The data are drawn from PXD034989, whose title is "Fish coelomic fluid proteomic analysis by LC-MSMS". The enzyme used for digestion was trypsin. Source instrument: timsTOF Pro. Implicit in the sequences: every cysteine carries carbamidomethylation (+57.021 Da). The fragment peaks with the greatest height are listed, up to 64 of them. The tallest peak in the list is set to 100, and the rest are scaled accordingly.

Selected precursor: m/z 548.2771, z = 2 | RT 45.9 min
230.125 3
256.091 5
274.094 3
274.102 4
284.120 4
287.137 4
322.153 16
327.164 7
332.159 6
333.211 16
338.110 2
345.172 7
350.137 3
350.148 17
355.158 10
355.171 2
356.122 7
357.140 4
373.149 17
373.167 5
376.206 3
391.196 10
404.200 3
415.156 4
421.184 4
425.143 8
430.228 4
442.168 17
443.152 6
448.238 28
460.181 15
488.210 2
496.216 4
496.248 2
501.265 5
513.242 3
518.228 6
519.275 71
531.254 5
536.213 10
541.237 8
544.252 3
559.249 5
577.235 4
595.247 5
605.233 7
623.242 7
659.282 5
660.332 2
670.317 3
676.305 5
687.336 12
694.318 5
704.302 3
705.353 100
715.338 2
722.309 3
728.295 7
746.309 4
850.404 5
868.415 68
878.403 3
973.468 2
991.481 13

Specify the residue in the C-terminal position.
K, that is, lysine.

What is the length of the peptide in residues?
9 residues long.

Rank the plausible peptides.
#1 NLYWADSVK	very strong, 99%

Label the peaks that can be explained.
ion	m/z
y3	333.21
y4	448.24
y5	519.28
y6	705.35
y7	868.42
b3	391.20
y4-18	430.23
y5-18	501.27
y6-18	687.34
y7-18	850.40
b6-17	746.31
internal ADS-18	256.09
internal ADS	274.10
internal YW-28	322.15
internal YW	350.15
internal WAD	373.15
internal ADSV	373.17
internal YWA	421.18
internal WADS	460.18
internal YWAD	536.21

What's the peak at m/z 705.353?
The peak at m/z 705.353 belongs to y6, i.e. the last 6 residues (WADSVK), charge 1+.

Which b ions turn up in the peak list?
b3.

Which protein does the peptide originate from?
Low-density lipoprotein receptor-related protein 2-like isoform X2 (LOC113072713, A0A6P6MYQ4, Carassius auratus), residues 631 to 639.

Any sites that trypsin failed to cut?
It has none.